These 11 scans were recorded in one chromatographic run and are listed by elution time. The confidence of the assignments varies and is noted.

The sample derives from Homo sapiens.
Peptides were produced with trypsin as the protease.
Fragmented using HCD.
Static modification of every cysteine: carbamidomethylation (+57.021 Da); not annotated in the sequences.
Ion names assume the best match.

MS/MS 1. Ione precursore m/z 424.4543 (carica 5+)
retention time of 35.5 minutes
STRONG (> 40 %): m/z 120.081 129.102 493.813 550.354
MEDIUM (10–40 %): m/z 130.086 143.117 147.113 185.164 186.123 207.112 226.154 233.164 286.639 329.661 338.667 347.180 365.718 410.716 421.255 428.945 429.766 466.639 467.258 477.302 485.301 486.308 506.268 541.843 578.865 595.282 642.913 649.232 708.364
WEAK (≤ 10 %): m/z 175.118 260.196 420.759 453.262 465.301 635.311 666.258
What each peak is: y(1) (147.113) | y(8)++ (465.301) | y(9)++ (493.813) | y(10)++ (550.354) | y(12)++ (642.913) | y(12)+++ (428.945) | y(13)+++ (466.639) | b(2)++ (129.102) | y(1)-NH3 (130.086) | y(9)-NH3++ (485.301) | y(10)-NH3++ (541.843) | int(GK) (186.123) | immonium F (120.081)
Proposed sequence: KKDDSFLGKLGGTLARRKK
ID confidence: very likely, 90%
Runners-up: none in contention
Modifications: none
Error: -3.9 ppm
Explained intensity: 52%
Backbone bonds with an ion: 7 of 18
Protein's organism: Homo sapiens
Residues the ladder does not order: D3-F6, G8-K9, G12-K18

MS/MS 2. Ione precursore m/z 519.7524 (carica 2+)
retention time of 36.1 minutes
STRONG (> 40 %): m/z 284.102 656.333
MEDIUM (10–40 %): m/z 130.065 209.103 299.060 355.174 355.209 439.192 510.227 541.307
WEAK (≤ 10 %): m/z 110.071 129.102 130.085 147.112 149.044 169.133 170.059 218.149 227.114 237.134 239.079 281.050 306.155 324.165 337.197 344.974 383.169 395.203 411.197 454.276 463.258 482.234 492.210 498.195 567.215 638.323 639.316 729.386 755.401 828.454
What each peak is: y(1) (147.112) | y(2) (218.149) | y(3) (355.209) | y(1)-H2O (129.102) | y(1)-NH3 (130.085) | y(3)-H2O (337.197) | immonium H (110.071)
Proposed sequence: EPGVN[Deamidated]WHAK
ID confidence: very likely, 90%
Runners-up: none in contention
Modifications: deamidation on N5
Error: -2.7 ppm
Explained intensity: 11%
Backbone bonds with an ion: 3 of 8
Protein's organism: Homo sapiens
Residues the ladder does not order: E1-W6

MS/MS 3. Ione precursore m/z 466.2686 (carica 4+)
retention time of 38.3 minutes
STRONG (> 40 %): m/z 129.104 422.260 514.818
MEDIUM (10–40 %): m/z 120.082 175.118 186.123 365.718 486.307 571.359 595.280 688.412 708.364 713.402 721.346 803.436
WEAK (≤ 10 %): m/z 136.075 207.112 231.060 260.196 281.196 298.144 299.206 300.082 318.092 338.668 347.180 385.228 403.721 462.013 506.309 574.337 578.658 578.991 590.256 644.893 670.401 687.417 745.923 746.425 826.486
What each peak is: y(1) (175.118) | y(7)++ (365.718) | y(8)++ (422.260) | y(9)++ (486.307) | y(10)++ (514.818) | y(11)++ (571.359) | y(12)++ (644.893) | y(13)++ (688.412) | y(14)++ (745.923) | y(15)++ (803.436) | y(16)+++ (578.658) | b(2)++ (129.104) | b(6) (721.346) | y(3)-NH3 (385.228) | y(7)-NH3 (713.402) | y(8)-NH3 (826.486) | y(10)-NH3++ (506.309) | parent-NH3++++ (462.013) | int(GK) (186.123) | int(DD) (231.060) | int(LGK) (299.206) | int(DDS-H2O) (300.082) | int(DDS) (318.092) | immonium F (120.082) | y(16)+++ iso1 (578.991) | y(14)++ iso1 (746.425)
Proposed sequence: KKDDSFLGKLGGTLARR
ID confidence: near certain, 99%
Runners-up: none in contention
Modifications: none
Error: -4.3 ppm
Explained intensity: 82%
Backbone bonds with an ion: 11 of 16
Protein's organism: Homo sapiens
Residues the ladder does not order: G11-R16

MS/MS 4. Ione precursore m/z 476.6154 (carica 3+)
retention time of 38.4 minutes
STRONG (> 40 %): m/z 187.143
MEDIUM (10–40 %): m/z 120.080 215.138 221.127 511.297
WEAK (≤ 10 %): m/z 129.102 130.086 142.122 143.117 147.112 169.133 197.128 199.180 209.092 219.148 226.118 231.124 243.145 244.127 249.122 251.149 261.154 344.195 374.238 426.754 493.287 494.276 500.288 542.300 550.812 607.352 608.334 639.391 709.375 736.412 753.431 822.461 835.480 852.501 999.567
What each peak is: y(1) (147.112) | y(2) (261.154) | y(3) (374.238) | y(4) (511.297) | y(5) (639.391) | y(6) (753.431) | y(7) (852.501) | y(7)++ (426.754) | y(8) (999.567) | y(8)++ (500.288) | y(9)++ (550.812) | y(10)++ (607.352) | b(2) (215.138) | y(1)-H2O (129.102) | y(1)-NH3 (130.086) | y(2)-H2O (243.145) | y(2)-NH3 (244.127) | y(4)-H2O (493.287) | y(6)-NH3 (736.412) | y(7)-NH3 (835.480) | y(9)-NH3++ (542.300) | b(2)-H2O (197.128) | a(2) (187.143) | int(TF-CO) (221.127) | int(TF) (249.122) | int(HL) (251.149) | immonium F (120.080)
Proposed sequence: TLITFVNKHLNK
ID confidence: near certain, 99%
Runners-up: none in contention
Modifications: none
Error: -3.7 ppm
Explained intensity: 82%
Backbone bonds with an ion: 10 of 11
Protein's organism: Homo sapiens
Residues the ladder does not order: T1-L2

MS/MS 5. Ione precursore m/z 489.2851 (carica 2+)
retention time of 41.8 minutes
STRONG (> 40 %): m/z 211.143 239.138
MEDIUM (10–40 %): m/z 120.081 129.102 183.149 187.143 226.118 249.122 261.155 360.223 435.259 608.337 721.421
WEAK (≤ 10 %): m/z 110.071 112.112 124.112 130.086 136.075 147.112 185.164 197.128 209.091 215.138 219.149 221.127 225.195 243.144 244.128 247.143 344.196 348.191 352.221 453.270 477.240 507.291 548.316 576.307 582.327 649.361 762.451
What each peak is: y(1) (147.112) | y(2) (261.155) | y(3) (360.223) | y(4) (507.291) | y(5) (608.337) | y(6) (721.421) | y(1)-H2O (129.102) | y(1)-NH3 (130.086) | y(2)-H2O (243.144) | y(2)-NH3 (244.128) | b(2)-H2O (239.138) | b(3)-H2O (352.221) | b(4)-H2O (453.270) | int(TFV) (348.191) | immonium F (120.081)
Proposed sequence: [Acetyl]-TLITFVNK
ID confidence: near certain, 99%
Runners-up: none in contention
Modifications: acetylation on the N-terminus
Error: -3.8 ppm
Explained intensity: 45%
Backbone bonds with an ion: 6 of 7
Protein's organism: Homo sapiens
Residues the ladder does not order: T1-L2

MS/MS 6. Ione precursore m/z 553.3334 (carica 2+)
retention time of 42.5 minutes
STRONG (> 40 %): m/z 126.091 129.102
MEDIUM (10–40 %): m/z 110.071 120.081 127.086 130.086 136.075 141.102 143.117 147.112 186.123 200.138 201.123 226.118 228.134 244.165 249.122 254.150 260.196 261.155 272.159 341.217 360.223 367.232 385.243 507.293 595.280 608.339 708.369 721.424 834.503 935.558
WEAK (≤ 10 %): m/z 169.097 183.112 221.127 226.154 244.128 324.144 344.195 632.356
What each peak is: y(1) (147.112) | y(2) (261.155) | y(3) (360.223) | y(4) (507.293) | y(4)++ (254.150) | y(5) (608.339) | y(6) (721.424) | y(7) (834.503) | y(8) (935.558) | b(2) (272.159) | b(3) (385.243) | y(1)-H2O (129.102) | y(1)-NH3 (130.086) | y(2)-NH3 (244.128) | b(3)-H2O (367.232) | a(1) (143.117) | a(2) (244.165) | int(TF-CO) (221.127) | int(TF) (249.122) | immonium F (120.081)
Proposed sequence: [Acetyl]-KTLITFVNK
ID confidence: near certain, 99%
Runners-up: none in contention
Modifications: acetylation on the N-terminus
Error: -1.9 ppm
Explained intensity: 58%
Backbone bonds with an ion: 8 of 8
Protein's organism: Homo sapiens
Residues the ladder does not order: none

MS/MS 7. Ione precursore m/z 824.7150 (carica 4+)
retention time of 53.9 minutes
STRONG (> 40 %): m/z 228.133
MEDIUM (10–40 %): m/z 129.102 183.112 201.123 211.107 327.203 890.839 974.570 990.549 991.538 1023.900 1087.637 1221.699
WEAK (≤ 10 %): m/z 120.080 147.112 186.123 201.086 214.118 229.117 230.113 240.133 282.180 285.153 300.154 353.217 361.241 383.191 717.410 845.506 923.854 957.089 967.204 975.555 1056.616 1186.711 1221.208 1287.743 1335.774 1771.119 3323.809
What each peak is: y(1) (147.112) | y(3) (361.241) | y(6) (717.410) | y(7) (845.506) | y(8) (974.570) | y(9) (1087.637) | y(10) (1186.711) | y(11) (1287.743) | y(16)++ (957.089) | y(18)++ (1056.616) | y(21)++ (1221.208) | y(23)++ (1335.774) | y(23)+++ (890.839) | y(24)+++ (923.854) | y(26)+++ (990.549) | b(2) (228.133) | b(3) (327.203) | y(1)-H2O (129.102) | b(2)-NH3 (211.107) | int(VT-H2O) (183.112) | int(NV-CO) (186.123) | int(AE) (201.086) | int(VT) (201.123) | int(NV) (214.118) | int(EV) (229.117) | int(TQ) (230.113) | int(NVA) (285.153) | int(VAE) (300.154)
Proposed sequence: LNVAEVTQSEIAQKQKLQTVLEKINETLK
ID confidence: near certain, 99%
Runners-up: none in contention
Modifications: none
Error: -2.7 ppm
Explained intensity: 78%
Backbone bonds with an ion: 15 of 28
Protein's organism: Homo sapiens
Residues the ladder does not order: L1-N2, A4-E5, T7-Q8, S9-I11, A12-Q13, K14-Q18, I24-E26, T27-L28

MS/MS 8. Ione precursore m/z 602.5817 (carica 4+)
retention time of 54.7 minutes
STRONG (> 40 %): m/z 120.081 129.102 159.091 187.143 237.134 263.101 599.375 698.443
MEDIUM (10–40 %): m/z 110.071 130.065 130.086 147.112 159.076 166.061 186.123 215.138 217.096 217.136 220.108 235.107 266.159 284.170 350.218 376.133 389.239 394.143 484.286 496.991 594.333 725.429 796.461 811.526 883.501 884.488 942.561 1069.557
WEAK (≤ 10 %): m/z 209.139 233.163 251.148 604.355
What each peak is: y(1) (147.112) | y(2) (284.170) | y(4) (484.286) | y(6) (725.429) | y(7) (796.461) | y(7)+++ (266.159) | y(8) (883.501) | b(2) (237.134) | b(3) (350.218) | y(1)-H2O (129.102) | y(1)-NH3 (130.086) | y(5)-H2O (594.333) | a(2) (209.139) | immonium H (110.071) | immonium F (120.081) | immonium W (159.091)
Proposed sequence: VHIFKPVSVQAMWSALQSLHK at M+1
ID confidence: very likely, 90%
Runners-up: none in contention
Modifications: none
Explained intensity: 41%
Backbone bonds with an ion: 8 of 20
Protein's organism: Homo sapiens
Residues the ladder does not order: V1-H2, F4-W13, L16-Q17, S18-L19

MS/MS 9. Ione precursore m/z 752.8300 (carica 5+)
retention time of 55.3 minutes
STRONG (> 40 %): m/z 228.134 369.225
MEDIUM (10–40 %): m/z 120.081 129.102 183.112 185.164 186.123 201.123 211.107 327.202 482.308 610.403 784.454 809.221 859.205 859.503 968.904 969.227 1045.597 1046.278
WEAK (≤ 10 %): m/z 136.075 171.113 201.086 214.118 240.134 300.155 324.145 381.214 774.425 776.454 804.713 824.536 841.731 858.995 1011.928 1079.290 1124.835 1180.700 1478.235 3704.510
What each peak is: y(3) (369.225) | y(4) (482.308) | y(5) (610.403) | y(7) (824.536) | y(10) (1180.700) | y(25)+++ (968.904) | b(2) (228.134) | b(3) (327.202) | b(2)-NH3 (211.107) | b(4)-NH3 (381.214) | int(VAE) (300.155)
Proposed sequence: LNVAEVTQSEIAQKQKLQTVLEKINETLKLPPR at M+1
ID confidence: likely, 80%
Runners-up: none in contention

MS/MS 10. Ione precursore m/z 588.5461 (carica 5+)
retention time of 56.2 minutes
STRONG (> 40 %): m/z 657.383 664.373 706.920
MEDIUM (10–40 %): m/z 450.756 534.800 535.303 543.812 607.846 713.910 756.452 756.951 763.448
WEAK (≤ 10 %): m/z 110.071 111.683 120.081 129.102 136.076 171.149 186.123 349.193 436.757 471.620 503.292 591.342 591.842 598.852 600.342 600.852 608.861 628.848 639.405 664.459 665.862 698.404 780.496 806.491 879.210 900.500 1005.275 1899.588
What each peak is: y(4) (503.292) | y(10)++ (607.846) | y(11)++ (657.383) | y(12)++ (706.920) | y(12)+++ (471.620) | y(13)++ (756.452) | b(7) (763.448) | b(8) (900.500) | b(8)++ (450.756) | b(10)++ (543.812) | b(11)++ (600.342) | b(12)++ (664.373) | b(13)++ (713.910) | y(10)-H2O++ (598.852) | y(12)-NH3++ (698.404) | b(10)-H2O++ (534.800) | b(10)-NH3++ (535.303) | b(11)-H2O++ (591.342) | b(11)-NH3++ (591.842) | immonium H (110.071) | y(13)++ iso1 (756.951)
Proposed sequence: APIRLPDHVSIQVVVVQKREGILQSR at M+1
ID confidence: very likely, 90%
Runners-up: none in contention
Modifications: none
Explained intensity: 81%
Backbone bonds with an ion: 10 of 25
Protein's organism: Homo sapiens
Residues the ladder does not order: A1-D7, V9-S10, Q17-I22, L23-R26

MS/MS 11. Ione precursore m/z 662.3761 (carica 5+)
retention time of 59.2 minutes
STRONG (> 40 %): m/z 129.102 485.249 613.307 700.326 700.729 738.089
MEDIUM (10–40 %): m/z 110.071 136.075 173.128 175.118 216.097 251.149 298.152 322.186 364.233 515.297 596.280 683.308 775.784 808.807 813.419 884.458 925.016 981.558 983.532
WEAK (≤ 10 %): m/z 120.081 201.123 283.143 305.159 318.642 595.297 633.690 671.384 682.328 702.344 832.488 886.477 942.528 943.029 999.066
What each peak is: y(1) (175.118) | y(2) (322.186) | y(3) (485.249) | y(4) (613.307) | y(6) (813.419) | y(7) (884.458) | y(8) (983.532) | b(2) (201.123) | b(4) (515.297) | b(17)++ (925.016) | b(18)++ (981.558) | b(20)+++ (738.089) | b(21)+++ (775.784) | b(22)+++ (808.807) | b(23)+++ (832.488) | y(2)-NH3 (305.159) | y(4)-H2O (595.297) | y(4)-NH3 (596.280) | y(5)-H2O (682.328) | y(5)-NH3 (683.308) | a(2) (173.128) | int(SQ) (216.097) | int(LH) (251.149) | int(ILH) (364.233) | immonium H (110.071) | immonium F (120.081) | immonium Y (136.075)
Proposed sequence: SIKWNVDSVHAKSLVAILHLLVALSQYFR
ID confidence: very likely, 90%
Runners-up: none in contention
Modifications: none
Error: -4.9 ppm
Explained intensity: 68%
Backbone bonds with an ion: 12 of 28
Protein's organism: Homo sapiens
Residues the ladder does not order: S1-I2, K3-W4, N5-I17, H19-L20, L24-S25